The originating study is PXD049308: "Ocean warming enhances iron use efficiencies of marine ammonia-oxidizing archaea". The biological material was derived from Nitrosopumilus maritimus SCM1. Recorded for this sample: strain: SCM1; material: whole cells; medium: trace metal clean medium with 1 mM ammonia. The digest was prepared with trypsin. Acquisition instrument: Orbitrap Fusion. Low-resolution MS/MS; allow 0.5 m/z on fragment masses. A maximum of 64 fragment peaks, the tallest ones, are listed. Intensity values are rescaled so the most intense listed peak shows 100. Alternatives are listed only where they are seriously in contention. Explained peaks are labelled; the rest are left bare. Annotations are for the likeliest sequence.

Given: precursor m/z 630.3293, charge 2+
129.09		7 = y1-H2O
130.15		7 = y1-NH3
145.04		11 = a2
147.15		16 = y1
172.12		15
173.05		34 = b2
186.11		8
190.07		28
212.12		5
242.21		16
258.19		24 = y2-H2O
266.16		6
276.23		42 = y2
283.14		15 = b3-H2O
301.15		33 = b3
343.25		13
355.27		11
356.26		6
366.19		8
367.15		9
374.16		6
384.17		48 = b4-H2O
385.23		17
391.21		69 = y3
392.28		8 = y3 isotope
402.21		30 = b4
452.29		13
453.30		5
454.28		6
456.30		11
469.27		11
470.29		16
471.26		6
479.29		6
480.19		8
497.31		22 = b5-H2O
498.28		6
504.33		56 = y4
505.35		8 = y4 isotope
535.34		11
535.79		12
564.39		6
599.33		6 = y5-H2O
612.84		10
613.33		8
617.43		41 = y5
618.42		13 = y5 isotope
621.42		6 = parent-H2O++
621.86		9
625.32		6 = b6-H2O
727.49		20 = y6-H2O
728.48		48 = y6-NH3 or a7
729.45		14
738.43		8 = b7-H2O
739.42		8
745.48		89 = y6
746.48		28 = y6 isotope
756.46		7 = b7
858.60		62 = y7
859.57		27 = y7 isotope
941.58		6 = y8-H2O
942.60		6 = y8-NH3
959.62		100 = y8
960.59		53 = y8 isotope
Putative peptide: DGQTIQIIDEK, near certain
Modifications: none | Monoisotopic mass: 1258.6405 Da | Mass error: +2.8 ppm | Intensity explained: 75% | Bond coverage: 9 of 10 | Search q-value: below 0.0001 | Protein match: Elongation factor 2 (fusA, A9A4F5) | Residues: 319-329 | Taxon: Nitrosopumilus maritimus | Order taken from the database: D1-G2